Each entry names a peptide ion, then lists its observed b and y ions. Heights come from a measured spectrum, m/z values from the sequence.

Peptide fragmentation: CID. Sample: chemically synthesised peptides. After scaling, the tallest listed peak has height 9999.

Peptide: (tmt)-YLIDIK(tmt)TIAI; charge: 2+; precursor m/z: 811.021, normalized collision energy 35
393.234|1400 b1
506.318|1600 b2
602.889|2500 b6^2+
619.402|1200 b3
653.413|4399 b7^2+
709.955|7099 b8^2+
734.429|5600 b4
745.473|9999 b9^2+
774.529|1200 y5
847.513|700 b5
887.613|4099 y6
1002.640|1500 y7
1115.724|1300 y8
1204.771|100 b6
1228.808|1200 y9

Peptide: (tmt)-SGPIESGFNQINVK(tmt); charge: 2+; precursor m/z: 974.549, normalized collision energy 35
317.202|1400 b1
374.224|1300 b2
376.276|6801 y1
471.276|600 b3
475.344|3100 y2
584.361|3701 b4
589.387|6298 y3
682.872|100 y10^2+
702.471|3999 y4
713.403|9501 b5
800.435|2300 b6
816.451|1000 y13^2+
830.530|1800 y5
857.457|2600 b7
944.573|4199 y6
1004.525|2500 b8
1091.641|1500 y7
1118.568|4299 b9
1148.662|3899 y8
1235.695|9999 y9
1246.627|5297 b10
1359.711|4299 b11
1364.737|5200 y10
1473.754|3798 b12
1477.821|400 y11
1572.822|5000 b13
1574.874|2199 y12
1631.895|2300 y13

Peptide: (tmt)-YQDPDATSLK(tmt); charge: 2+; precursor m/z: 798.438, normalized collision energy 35
376.276|700 y1
393.234|600 b1
489.360|300 y2
521.292|700 b2
576.392|500 y3
636.319|9999 b3
677.440|300 y4
748.477|3300 y5
848.399|2300 b5
863.504|100 y6
919.436|200 b6
960.556|9301 y7
1020.484|200 b7
1075.583|500 y8
1107.516|200 b8
1203.642|400 y9
1220.600|300 b9

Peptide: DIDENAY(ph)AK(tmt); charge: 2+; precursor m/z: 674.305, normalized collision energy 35
229.118|500 b2
344.145|1000 b3
376.276|5000 y1
381.193|400 y4^2+
438.215|600 y5^2+
447.313|9999 y2
473.188|1700 b4
502.736|1600 y6^2+
560.250|3200 y7^2+
587.231|2199 b5
616.792|500 y8^2+
658.268|4299 b6
690.343|9999 y3
761.380|6000 y4
875.423|4499 y5
901.298|3100 b7
972.335|1899 b8
1004.465|400 y6
1119.492|400 y7